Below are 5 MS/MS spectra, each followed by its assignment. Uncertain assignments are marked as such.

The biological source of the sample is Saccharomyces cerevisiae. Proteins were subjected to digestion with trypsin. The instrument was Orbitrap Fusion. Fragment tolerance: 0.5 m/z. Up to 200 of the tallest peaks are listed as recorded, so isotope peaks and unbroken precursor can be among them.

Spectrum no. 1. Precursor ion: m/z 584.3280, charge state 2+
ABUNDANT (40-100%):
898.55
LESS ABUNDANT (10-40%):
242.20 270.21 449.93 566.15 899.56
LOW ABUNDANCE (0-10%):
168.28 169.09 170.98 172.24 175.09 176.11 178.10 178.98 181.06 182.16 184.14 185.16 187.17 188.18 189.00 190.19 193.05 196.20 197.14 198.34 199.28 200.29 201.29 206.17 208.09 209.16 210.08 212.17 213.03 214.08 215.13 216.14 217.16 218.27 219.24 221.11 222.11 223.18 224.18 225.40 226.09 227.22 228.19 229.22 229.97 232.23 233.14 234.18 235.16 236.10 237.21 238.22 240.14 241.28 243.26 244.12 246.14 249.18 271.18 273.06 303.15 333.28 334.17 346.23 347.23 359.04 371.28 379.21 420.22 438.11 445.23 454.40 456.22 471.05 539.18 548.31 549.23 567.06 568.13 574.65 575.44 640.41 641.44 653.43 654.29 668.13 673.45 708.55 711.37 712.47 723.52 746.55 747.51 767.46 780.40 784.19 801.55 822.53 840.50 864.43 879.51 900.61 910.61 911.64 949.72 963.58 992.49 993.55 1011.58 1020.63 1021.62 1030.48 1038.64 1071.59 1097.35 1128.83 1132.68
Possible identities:
- [Carbamidomethyl]-VIPQVEVGNR: leaning, 65%
Peak assignments: 898.55 is y8, 449.93 is y8^2, 270.21 is b2, 242.20 is a2, 575.44 is precursor-H2O^2, 899.56 is y8 M+1

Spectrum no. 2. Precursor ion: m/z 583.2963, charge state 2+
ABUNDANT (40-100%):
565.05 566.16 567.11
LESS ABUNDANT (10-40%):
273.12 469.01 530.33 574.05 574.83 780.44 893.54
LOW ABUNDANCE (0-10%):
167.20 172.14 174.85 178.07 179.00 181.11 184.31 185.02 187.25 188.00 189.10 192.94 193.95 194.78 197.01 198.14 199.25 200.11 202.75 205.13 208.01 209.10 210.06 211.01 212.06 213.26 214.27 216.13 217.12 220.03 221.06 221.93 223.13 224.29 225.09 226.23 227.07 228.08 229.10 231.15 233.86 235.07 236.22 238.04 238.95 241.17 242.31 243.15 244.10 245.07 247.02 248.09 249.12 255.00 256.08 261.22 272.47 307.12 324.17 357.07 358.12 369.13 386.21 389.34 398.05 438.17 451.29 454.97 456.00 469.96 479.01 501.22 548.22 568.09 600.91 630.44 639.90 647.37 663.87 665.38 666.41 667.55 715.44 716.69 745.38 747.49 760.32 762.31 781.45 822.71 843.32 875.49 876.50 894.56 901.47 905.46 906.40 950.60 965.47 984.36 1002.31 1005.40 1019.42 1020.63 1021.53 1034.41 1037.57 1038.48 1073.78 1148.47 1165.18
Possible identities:
- [Carbamidomethyl]-SQLDEFKNK: tentative, 60%
Peak assignments: 261.22 is y2, 389.34 is y3, 665.38 is y5, 780.44 is y6, 893.54 is y7, 273.12 is b2, 386.21 is b3, 501.22 is b4, 630.44 is b5, 875.49 is y7-H2O, 876.50 is y7-NH3, 358.12 is a3, 574.05 is precursor-H2O^2, 666.41 is y5 M+1, 781.45 is y6 M+1, 894.56 is y7 M+1

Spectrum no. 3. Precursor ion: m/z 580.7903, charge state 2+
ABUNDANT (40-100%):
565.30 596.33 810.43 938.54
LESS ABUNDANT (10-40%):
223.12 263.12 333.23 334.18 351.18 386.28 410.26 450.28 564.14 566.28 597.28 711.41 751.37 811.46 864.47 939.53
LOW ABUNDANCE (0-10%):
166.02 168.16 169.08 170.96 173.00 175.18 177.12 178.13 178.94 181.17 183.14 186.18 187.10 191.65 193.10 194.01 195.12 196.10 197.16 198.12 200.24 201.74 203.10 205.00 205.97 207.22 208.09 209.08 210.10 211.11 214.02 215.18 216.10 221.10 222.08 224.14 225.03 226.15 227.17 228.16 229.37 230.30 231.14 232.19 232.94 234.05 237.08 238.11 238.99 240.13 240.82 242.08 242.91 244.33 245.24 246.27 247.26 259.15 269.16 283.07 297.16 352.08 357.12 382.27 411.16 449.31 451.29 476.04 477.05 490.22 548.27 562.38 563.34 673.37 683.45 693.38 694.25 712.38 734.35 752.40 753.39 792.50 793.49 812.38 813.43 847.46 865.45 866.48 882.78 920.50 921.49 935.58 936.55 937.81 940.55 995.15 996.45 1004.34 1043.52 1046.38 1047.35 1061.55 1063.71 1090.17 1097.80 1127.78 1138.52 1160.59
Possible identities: no reliable match

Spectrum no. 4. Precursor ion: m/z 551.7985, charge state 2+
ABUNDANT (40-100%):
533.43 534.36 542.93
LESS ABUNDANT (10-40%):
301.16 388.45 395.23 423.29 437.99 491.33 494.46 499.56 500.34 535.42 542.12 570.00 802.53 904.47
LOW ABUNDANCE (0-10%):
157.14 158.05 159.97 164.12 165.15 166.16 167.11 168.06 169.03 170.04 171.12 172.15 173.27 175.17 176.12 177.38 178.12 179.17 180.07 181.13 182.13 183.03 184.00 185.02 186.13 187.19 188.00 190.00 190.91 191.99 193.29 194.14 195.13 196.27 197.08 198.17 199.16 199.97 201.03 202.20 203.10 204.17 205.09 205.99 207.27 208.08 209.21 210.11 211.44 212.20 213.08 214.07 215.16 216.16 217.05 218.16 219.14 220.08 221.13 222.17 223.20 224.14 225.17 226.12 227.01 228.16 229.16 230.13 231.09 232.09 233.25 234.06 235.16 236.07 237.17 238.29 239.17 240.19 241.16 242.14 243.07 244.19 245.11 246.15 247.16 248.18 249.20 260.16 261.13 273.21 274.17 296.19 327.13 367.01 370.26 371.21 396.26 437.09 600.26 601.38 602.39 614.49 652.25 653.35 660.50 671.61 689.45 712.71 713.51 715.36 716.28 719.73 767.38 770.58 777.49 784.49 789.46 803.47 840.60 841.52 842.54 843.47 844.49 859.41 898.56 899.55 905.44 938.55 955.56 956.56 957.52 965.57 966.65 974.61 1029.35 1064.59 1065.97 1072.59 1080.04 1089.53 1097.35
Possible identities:
- HYLE[Carbamidomethyl]DKLK: tentative, 60%
- HYLED[Carbamidomethyl]KLK: doubtful, 15%
Peak assignments (first sequence): 260.16 is y2, 388.45 is y3, 689.45 is y5, 802.53 is y6, 965.57 is y7, 301.16 is b2, 600.26 is b4, 715.36 is b5, 843.47 is b6, 956.56 is b7, 242.14 is y2-H2O, 370.26 is y3-H2O, 784.49 is y6-H2O, 938.55 is b7-H2O, 273.21 is a2, 542.93 is precursor-H2O^2, 601.38 is b4 M+1, 716.28 is b5 M+1, 803.47 is y6 M+1, 844.49 is b6 M+1, 957.52 is b7 M+1, 966.65 is y7 M+1

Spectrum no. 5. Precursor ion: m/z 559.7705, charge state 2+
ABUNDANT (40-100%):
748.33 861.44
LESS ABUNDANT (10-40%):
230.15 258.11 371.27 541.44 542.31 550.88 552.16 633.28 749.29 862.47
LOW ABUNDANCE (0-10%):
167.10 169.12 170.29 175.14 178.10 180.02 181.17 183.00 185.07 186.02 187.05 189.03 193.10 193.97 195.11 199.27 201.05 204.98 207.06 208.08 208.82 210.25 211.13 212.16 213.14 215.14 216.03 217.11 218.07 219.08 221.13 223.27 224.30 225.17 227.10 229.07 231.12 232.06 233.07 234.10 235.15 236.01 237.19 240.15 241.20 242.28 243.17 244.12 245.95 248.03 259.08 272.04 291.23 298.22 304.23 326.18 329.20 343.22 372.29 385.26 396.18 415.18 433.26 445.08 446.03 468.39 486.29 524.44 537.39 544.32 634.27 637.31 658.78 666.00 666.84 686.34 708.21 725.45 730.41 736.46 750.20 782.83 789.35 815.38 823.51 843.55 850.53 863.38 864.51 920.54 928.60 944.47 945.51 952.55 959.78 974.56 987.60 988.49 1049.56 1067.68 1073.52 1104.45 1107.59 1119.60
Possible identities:
- [Carbamidomethyl]-SLLDAEEER: leaning, 70%
Peak assignments: 175.14 is y1, 304.23 is y2, 433.26 is y3, 633.28 is y5, 748.33 is y6, 861.44 is y7, 258.11 is b2, 371.27 is b3, 486.29 is b4, 686.34 is b6, 815.38 is b7, 944.47 is b8, 415.18 is y3-H2O, 544.32 is y4-H2O, 240.15 is b2-H2O, 468.39 is b4-H2O, 230.15 is a2, 343.22 is a3, 550.88 is precursor-H2O^2, 372.29 is b3 M+1, 634.27 is y5 M+1, 749.29 is y6 M+1, 862.47 is y7 M+1, 945.51 is b8 M+1